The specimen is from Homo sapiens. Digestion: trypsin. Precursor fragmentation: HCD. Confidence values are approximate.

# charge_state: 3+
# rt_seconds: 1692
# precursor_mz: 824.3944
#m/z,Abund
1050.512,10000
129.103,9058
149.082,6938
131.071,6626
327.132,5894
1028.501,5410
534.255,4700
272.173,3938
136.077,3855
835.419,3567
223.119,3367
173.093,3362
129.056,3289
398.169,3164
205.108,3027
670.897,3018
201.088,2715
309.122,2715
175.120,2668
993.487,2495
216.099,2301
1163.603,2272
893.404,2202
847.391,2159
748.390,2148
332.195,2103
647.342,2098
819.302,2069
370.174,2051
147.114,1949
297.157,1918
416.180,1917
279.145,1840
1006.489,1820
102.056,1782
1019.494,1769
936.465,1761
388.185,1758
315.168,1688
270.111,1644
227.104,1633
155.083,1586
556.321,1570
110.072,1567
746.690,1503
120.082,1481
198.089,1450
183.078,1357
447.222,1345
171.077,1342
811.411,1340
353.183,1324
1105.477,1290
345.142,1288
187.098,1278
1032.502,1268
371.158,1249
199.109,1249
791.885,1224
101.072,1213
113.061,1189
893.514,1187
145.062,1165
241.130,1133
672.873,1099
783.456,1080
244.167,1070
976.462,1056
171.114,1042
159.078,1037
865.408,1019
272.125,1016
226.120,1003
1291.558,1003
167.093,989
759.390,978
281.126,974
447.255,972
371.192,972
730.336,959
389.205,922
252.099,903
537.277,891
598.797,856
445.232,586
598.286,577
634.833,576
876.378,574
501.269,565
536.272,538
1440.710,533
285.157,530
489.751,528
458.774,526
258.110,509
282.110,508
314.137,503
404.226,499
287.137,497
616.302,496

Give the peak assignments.
a1+ 102.06, y1-H2O+ 129.10, immonium Y 136.08, y1+ 147.11, a2+ 173.09, b2-H2O+ 183.08, int ASG-H2O 198.09, b2+ 201.09, int ASG 216.10, int GAP 226.12, b3-H2O+ 270.11, int ASGA 287.14, y3-NH3+ 315.17, b4-H2O+ 327.13, y3+ 332.20, b4+ 345.14, a5+ 388.19, int STIS 389.21, b5-H2O+ 398.17, b5+ 416.18, y4+ 447.22, int PTSSK 501.27, y5+ 534.26, y6+ 647.34, y7+ 748.39, y8+ 835.42, y9+ 936.47, y10-NH3+ 976.46, y10+ 993.49, y20-H2O++ 1019.49, y20++ 1028.50, y11-H2O+ 1032.50, y11+ 1050.51, y12+ 1163.60, b13-NH3+ 1291.56, y14+ 1440.71

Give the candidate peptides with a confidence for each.
EASGAPTSSKDNYLGGTSTISDNAK
P(correct): 99%

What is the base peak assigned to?
The peak at m/z 1050.512 is assigned to y11+, which represents the last 11 residues (GGTSTISDNAK), charge 1+.

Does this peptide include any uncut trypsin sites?
The number of missed sites is 1: after K10.